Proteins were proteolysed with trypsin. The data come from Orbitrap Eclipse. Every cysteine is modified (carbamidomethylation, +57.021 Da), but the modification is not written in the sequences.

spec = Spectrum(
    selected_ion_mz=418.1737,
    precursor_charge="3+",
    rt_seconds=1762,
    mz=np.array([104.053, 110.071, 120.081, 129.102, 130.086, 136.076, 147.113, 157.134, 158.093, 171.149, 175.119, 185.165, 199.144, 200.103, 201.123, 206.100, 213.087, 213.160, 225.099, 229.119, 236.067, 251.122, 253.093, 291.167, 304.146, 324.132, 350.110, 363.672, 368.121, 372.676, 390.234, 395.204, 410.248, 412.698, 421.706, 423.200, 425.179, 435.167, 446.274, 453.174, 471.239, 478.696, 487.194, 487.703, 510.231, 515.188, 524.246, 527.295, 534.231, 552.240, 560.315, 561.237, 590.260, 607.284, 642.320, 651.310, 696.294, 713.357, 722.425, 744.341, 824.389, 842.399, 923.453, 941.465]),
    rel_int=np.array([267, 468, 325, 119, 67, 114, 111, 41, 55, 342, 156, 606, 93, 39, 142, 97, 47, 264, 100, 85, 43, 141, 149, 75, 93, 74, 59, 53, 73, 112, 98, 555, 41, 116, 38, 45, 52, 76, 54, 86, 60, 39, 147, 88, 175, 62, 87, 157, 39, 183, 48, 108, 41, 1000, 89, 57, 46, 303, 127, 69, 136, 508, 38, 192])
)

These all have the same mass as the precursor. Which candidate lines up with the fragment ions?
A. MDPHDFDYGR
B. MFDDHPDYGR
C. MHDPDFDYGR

Best fit: B

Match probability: 99%
Assignments:
mz,ion
607.284,y5
395.204,y3
110.071,imm H
120.081,imm F
104.053,imm M
510.231,y4
175.119,y1
253.093,DH internal
251.122,a2
136.076,imm Y
372.676,y6 2+
561.237,y9 2+
225.099,DH-CO internal
304.146,y5 2+
487.703,y8 2+
368.121,DDH internal
744.341,y6
515.188,FDDH internal
158.093,y1-NH3
363.672,y6-H2O 2+
213.087,PD internal
590.260,y5-NH3
478.696,y8-H2O 2+
Looks chimeric with: VLVVEADHVGSK (3+, m/z 418.24): y1 147.113, b2 213.160, y3 291.167, y4 390.234, y5 527.295, y6 642.320, y7 713.357, y8 842.399, y9 941.465